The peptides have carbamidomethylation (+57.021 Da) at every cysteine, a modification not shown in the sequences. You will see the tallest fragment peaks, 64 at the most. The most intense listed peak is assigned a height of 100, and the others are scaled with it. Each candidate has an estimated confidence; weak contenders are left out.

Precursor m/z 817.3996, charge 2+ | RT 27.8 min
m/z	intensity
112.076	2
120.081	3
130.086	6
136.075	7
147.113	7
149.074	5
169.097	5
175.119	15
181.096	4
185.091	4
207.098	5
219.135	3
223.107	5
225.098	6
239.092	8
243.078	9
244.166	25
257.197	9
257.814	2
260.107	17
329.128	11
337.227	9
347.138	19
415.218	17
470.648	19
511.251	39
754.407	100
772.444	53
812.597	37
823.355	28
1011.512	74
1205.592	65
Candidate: MQSYLDAAPGQEVPK
Probability correct: 0.90
PTMs: none | Chemical formula: C71H112N18O24S | Calculated monoisotopic mass: 1632.7818 Da | Explained intensity: 51% | Backbone bonds with an ion: 6 of 14 | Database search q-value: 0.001 | Taxon: Chlamydomonas reinhardtii | Observed mass: 1632.785 Da | Residues the ladder does not order: M1-Q2, Y4-L5, D6-A8, P9-V13
What each peak is:
112.076	2	?
120.081	3	?
130.086	6	y1-NH3
136.075	7	imm(Y)
147.113	7	y1
149.074	5	?
169.097	5	int AP
175.119	15	?
181.096	4	?
185.091	4	?
207.098	5	?
219.135	3	?
223.107	5	?
225.098	6	?
239.092	8	?
243.078	9	b2-NH3
244.166	25	y2
257.197	9	?
257.814	2	?
260.107	17	b2
329.128	11	b3-H2O
337.227	9	?
347.138	19	b3
415.218	17	?
470.648	19	?
511.251	39	int PGQEV
754.407	100	y7
772.444	53	?
812.597	37	?
823.355	28	?
1011.512	74	y10
1205.592	65	?

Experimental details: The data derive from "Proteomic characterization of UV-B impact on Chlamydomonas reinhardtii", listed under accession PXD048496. The biological material was derived from Chlamydomonas reinhardtii. Sample conditions: material: cells, membrane-enriched pellet; treatment: UV-B; time: 16 h; medium: High Salt Medium. For digestion, trypsin was used. The instrument was Q Exactive HF.